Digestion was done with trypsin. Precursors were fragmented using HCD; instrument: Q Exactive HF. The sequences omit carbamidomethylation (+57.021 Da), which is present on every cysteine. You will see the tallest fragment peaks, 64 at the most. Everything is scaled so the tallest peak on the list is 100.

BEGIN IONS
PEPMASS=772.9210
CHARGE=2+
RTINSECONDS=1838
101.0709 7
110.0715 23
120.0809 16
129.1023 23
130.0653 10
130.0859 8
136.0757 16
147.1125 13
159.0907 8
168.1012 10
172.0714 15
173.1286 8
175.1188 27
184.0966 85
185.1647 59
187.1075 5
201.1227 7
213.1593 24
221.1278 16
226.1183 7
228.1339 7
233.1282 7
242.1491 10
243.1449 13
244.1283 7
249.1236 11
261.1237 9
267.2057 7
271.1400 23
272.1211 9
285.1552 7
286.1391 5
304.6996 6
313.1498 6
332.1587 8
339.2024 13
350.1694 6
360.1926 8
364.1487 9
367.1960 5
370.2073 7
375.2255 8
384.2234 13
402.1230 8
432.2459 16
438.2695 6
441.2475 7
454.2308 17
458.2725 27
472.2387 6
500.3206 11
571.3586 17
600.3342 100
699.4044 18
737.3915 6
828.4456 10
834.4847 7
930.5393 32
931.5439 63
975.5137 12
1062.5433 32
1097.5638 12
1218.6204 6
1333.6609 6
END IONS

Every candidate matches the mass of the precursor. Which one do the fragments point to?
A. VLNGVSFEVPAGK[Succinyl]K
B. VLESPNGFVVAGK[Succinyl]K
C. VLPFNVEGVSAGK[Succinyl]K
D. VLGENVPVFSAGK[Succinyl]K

VLNGVSFEVPAGK[Succinyl]K, candidate A.

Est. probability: 0.99
Labelled peaks: y1 +K = 147.1125, y2 +K[Succinyl] = 375.2255, y3 +G = 432.2459, y5 +PA = 600.3342, y6 +V = 699.4044, y7 +E = 828.4456, y8 +F = 975.5137, y9 +S = 1062.5433, b2 +VL = 213.1593, b4 +NG = 384.2234, y1-H2O = 129.1023, y1-NH3 = 130.0859, b4-NH3 = 367.1960, a2 = 185.1647, internal-PAG = 226.1183, internal-GVS = 244.1283, internal-NGV = 271.1400, internal-LNG = 285.1552, internal-SFE = 364.1487, internal-PAGK[Succinyl] = 454.2308, F immonium = 120.0809